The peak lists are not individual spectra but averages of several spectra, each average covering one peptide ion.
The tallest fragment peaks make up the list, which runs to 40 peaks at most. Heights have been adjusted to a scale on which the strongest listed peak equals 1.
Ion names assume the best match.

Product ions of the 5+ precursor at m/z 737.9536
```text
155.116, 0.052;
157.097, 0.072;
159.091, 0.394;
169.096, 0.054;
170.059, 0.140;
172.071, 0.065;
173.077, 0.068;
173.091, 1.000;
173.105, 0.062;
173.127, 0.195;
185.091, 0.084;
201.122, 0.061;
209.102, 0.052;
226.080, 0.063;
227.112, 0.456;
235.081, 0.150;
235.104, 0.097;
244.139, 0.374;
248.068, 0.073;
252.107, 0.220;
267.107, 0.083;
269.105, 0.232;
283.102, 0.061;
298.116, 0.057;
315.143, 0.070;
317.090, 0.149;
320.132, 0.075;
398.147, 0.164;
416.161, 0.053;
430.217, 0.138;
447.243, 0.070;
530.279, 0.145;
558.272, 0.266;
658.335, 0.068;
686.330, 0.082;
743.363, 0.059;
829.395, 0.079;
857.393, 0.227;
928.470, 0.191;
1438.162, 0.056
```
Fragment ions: [(173.09, "y2 +PG"), (244.14, "b2 +SR"), (430.22, "b3 +W"), (558.27, "b4 +Q"), (686.33, "b5 +Q"), (743.36, "b6 +G"), (857.39, "b7 +N"), (227.11, "b2-NH3"), (530.28, "a4"), (658.34, "a5"), (829.40, "a7"), (157.10, "int. SP-CO"), (172.07, "int. GN"), (173.13, "int. SL-CO"), (185.09, "int. SP"), (201.12, "int. SL"), (235.10, "int. FS"), (248.07, "int. SC(cam)"), (252.11, "int. HN"), (267.11, "int. HE"), (269.11, "int. MH"), (315.14, "int. WQ"), (398.15, "int. MHE"), (159.09, "imm. W")]
First choice: SRWQQGNVFSC(cam)SVMHEALHNHYTQKSLSLSPG - tentative, 60%

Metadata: Fragmentation was done with HCD.